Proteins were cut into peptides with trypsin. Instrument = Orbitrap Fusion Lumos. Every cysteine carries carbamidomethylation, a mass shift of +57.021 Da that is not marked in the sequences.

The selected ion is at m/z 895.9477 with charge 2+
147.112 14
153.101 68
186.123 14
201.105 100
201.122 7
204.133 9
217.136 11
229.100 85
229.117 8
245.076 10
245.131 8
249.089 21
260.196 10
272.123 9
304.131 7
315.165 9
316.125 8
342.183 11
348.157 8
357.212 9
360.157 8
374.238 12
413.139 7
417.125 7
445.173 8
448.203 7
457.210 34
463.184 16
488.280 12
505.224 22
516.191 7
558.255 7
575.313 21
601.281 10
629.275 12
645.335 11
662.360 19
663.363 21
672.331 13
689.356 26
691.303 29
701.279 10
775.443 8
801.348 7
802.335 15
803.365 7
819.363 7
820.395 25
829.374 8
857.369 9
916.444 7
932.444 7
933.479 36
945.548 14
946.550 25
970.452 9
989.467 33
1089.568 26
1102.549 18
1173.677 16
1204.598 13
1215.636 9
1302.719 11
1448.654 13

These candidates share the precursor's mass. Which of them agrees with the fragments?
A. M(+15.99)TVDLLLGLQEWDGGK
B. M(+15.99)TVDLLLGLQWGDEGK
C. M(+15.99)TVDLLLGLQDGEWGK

Choice B (M(+15.99)TVDLLLGLQWGDEGK). Looking at matched b and y ions, we get 12 for A, 14 for B and 12 for C.

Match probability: 0.99
Annotation: 147.112 y1+, 204.133 y2+, 448.203 y4+, 505.224 y5+, 691.303 y6+, 819.363 y7+, 932.444 y8+, 989.467 y9+, 1102.549 y10+, 1215.636 y11+, 249.089 b2+, 348.157 b3+, 463.184 b4+, 689.356 b6+, 186.123 y2-H2O+, 315.165 y3-H2O+, 801.348 y7-H2O+, 802.335 y7-NH3+, 445.173 b4-H2O+, 558.255 b5-H2O+